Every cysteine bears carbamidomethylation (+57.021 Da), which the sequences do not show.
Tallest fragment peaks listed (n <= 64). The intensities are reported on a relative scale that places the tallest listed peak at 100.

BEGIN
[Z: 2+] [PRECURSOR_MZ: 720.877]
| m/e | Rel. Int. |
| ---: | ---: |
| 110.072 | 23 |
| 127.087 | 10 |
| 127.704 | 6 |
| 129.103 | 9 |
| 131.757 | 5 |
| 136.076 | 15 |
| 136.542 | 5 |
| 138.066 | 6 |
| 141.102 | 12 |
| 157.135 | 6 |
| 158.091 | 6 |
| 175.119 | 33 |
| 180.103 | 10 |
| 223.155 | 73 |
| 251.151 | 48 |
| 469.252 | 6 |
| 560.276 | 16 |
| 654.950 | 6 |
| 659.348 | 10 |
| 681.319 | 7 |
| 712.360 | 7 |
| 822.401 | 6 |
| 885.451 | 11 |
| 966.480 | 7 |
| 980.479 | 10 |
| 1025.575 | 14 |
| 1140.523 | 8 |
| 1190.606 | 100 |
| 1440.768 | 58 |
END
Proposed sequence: HIPIIADEYVDR
Chance of being right: 90%
Mods: none
Calculated mass: 1439.7409 Da
Intensity explained: 60%
Bond coverage: 4 of 11
Stretches of unproven order: H1-I2, P3-I4, I5-D7, E8-D11
What each peak is: 175.119 = y1, 681.319 = y5, 980.479 = y8, 1190.606 = y10, 251.151 = b2, 158.091 = y1-NH3, 223.155 = a2, 712.360 = p-NH3++, 110.072 = imm H, 136.076 = imm Y

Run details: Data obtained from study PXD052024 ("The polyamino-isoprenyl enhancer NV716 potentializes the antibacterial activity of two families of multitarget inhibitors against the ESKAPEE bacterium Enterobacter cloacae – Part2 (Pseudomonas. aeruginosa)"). The biological material was derived from Pseudomonas aeruginosa BWHPSA046. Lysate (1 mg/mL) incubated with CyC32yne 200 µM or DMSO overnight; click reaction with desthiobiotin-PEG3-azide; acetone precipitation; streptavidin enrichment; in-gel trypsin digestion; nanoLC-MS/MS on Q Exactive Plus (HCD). The sample: strain: PAO1; material: total cell lysate; extract: streptavidin enrichment of desthiobiotin-clicked proteins. Proteolysis: trypsin. Instrument: Q Exactive Plus. The software merged each recognised isotope cluster into one peak at charge 1.